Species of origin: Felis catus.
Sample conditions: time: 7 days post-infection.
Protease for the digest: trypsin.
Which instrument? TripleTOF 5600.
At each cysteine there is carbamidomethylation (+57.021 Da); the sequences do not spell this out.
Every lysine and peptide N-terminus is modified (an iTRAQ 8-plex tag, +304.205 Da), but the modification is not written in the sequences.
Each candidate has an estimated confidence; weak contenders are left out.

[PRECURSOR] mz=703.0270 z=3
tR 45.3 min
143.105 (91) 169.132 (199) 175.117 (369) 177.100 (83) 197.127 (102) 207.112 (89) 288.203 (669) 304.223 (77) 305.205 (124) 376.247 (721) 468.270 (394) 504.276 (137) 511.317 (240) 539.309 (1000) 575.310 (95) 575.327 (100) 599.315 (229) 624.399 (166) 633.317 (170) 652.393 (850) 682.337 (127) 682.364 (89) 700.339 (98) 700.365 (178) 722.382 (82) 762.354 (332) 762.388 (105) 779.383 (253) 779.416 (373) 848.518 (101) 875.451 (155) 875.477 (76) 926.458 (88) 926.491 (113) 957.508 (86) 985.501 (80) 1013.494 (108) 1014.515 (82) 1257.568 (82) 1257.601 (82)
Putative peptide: YMTISGFQIEETIDR (0.98)
PTMs: only the fixed ones
Formula: C86[13C]7H147N22[15N]O30S
Theoretical neutral mass: 2106.0610 Da
Error: -0.9 ppm
Explained intensity: 26%
Bonds covered: 9 of 14
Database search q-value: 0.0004
From protein: Annexin (ANXA5, A0ABI7XV86)
Species: Felis catus
Residues the ladder does not order: I4-G6, F7-Q8, T12-D14
Peak annotations:
143.105 (91)(?) 169.132 (199)(?) 175.117 (369)(y1) 177.100 (83)(?) 197.127 (102)(?) 207.112 (89)(?) 288.203 (669)(?) 304.223 (77)(?) 305.205 (124)(?) 376.247 (721)(?) 468.270 (394)(b1) 504.276 (137)(y4) 511.317 (240)(?) 539.309 (1000)(?) 575.310 (95)(?) 575.327 (100)(?) 599.315 (229)(b2) 624.399 (166)(?) 633.317 (170)(y5) 652.393 (850)(?) 682.337 (127)(?) 682.364 (89)(b3-H2O) 700.339 (98)(?) 700.365 (178)(b3) 722.382 (82)(?) 762.354 (332)(y6) 762.388 (105)(?) 779.383 (253)(?) 779.416 (373)(?) 848.518 (101)(?) 875.451 (155)(y7) 875.477 (76)(?) 926.458 (88)(?) 926.491 (113)(?) 957.508 (86)(b6) 985.501 (80)(y8-H2O) 1013.494 (108)(?) 1014.515 (82)(?) 1257.568 (82)(?) 1257.601 (82)(?)